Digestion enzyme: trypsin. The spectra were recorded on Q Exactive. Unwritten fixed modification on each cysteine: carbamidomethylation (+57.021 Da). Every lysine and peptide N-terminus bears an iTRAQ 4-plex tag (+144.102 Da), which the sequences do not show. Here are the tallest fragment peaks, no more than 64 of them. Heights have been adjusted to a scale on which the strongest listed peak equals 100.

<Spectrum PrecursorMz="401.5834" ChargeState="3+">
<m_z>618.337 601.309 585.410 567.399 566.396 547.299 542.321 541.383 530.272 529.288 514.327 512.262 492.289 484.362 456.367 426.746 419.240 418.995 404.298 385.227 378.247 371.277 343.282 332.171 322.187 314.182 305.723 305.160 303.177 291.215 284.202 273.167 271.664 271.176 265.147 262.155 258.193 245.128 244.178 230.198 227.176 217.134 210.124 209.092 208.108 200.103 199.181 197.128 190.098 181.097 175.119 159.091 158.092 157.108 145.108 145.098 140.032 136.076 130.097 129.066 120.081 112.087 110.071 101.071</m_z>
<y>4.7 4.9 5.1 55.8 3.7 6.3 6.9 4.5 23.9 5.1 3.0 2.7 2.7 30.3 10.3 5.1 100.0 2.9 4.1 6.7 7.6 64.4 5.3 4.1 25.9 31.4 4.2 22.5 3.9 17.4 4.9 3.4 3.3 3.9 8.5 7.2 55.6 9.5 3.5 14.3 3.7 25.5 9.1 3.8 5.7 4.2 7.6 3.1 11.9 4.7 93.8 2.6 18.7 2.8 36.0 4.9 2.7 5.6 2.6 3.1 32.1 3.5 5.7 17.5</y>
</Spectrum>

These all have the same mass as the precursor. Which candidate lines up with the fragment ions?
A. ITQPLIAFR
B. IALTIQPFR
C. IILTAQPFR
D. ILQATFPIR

Chosen: C (IILTAQPFR). For the b and y ions, the match counts are 3 for A, 6 for B, 10 for C and 3 for D.

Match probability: 0.99
Peak annotations: 175.119: y1; 322.187: y2; 419.240: y3; 210.124: y3^2; 547.299: y4; 618.337: y5; 258.193: b1; 371.277: b2; 484.362: b3; 585.410: b4; 157.108: y1-18; 158.092: y1-17; 305.160: y2-17; 529.288: y4-18; 530.272: y4-17; 601.309: y5-17; 567.399: b4-18; 230.198: a1; 343.282: a2; 456.367: a3; 199.181: internal IL-28; 200.103: internal AQ; 217.134: internal PF-28; 227.176: internal IL; 245.128: internal PF; 101.071: imm(Q); 112.087: imm(R-17); 120.081: imm(F); 145.108: cleaved tag